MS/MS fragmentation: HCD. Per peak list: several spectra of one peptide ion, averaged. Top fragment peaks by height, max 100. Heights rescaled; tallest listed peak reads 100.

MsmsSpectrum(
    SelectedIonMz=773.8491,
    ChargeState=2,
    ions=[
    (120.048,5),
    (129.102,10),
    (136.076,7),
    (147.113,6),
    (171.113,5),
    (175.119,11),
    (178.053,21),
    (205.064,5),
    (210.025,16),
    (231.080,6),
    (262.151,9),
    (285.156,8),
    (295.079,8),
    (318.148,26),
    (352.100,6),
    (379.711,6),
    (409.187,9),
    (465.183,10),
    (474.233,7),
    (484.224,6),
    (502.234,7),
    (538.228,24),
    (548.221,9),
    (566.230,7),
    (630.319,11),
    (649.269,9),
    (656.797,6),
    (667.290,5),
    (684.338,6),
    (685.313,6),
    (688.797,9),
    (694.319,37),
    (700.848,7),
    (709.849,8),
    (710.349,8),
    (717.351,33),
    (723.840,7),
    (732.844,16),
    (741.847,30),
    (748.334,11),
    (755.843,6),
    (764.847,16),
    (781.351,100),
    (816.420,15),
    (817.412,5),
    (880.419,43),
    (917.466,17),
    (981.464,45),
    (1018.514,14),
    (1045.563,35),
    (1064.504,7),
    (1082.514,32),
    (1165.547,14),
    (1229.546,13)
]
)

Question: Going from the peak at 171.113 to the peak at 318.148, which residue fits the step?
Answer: gap=147.035; residue=methionine (M) with oxidation; residue mass=147.035

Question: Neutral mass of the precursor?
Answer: First m/z − 1.00728, then × 2: 1545.684 Da.

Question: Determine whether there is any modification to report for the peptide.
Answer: Yes; oxidation on M3, oxidation on M4 and oxidation on M12.

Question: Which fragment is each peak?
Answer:
175.12,y1 +R
262.15,y2 +S
409.19,y3 +M(ox)
538.23,y4 +E
694.32,y6 +GV
781.35,y7 +S
880.42,y8 +V
981.46,y9 +T
1082.51,y10 +T
1229.55,y11 +M(ox)
688.80,y12²⁺ +M(ox)
171.11,b2 +LG
318.15,b3 +M(ox)
465.18,b4 +M(ox)
566.23,b5 +T
474.23,y4-CH4SO
630.32,y6-CH4SO
717.35,y7-CH4SO
816.42,y8-CH4SO
917.47,y9-CH4SO
1018.51,y10-CH4SO
1064.50,y10-H2O
1165.55,y11-CH4SO
656.80,y12-CH4SO²⁺
502.23,b5-CH4SO
548.22,b5-H2O
649.27,b6-H2O
748.33,b7-H2O
741.85,parent-CH4SO²⁺
764.85,parent-H2O²⁺
205.06,GM(ox) internal
295.08,M(ox)M(ox) internal
352.10,GM(ox)M(ox) internal
817.41,y8-CH4SO+i

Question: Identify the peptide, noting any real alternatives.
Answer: LGM(ox)M(ox)TTVSGVEM(ox)SR (very high, 99%)

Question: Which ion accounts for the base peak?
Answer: m/z 781.351: y7, the last 7 residues (SGVEMSR), charge 1+.